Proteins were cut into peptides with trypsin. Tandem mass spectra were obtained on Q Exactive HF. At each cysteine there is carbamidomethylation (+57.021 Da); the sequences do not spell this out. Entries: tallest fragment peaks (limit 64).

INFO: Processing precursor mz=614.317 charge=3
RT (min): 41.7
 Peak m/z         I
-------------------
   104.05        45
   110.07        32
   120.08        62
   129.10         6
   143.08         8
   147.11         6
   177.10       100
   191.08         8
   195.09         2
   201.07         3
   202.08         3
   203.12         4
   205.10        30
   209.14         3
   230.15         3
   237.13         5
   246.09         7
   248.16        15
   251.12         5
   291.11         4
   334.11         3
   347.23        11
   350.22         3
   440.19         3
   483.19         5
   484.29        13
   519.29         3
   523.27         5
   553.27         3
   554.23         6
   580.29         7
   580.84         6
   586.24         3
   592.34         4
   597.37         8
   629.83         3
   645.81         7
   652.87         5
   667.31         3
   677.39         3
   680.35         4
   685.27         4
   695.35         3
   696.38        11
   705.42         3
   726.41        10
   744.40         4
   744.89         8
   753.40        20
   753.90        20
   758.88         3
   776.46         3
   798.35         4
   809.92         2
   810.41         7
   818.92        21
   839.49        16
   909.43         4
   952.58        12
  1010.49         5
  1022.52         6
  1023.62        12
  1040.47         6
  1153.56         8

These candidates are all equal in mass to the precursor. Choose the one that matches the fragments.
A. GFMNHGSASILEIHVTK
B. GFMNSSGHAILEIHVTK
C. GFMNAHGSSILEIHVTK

Which one? B, GFMNSSGHAILEIHVTK. Matched b and y ions per candidate: 12 for A, 15 for B and 13 for C.

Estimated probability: 99%
What each peak is:
  177.10 a2
  120.08 immonium F
  104.05 immonium M
  110.07 immonium H
  205.10 b2
  818.92 y15++
  753.90 y14++ 13C
  753.40 y14++
  839.49 y7
  248.16 y2
  484.29 y4
  1023.62 y9
  952.58 y8
  696.38 y13++
  347.23 y3
  726.41 y6
  597.37 y5
  744.89 y14-NH3++
  810.41 y15-NH3++
  246.09 MN internal
  147.11 y1
  129.10 y1-H2O
  580.84 y10++
  237.13 HV internal
  652.87 y12++
  744.40 y14-H2O++
  350.22 IHV internal
  202.08 NS internal
  230.15 y2-H2O
  209.14 HV-CO internal
  195.09 GH internal
  809.92 y15-H2O++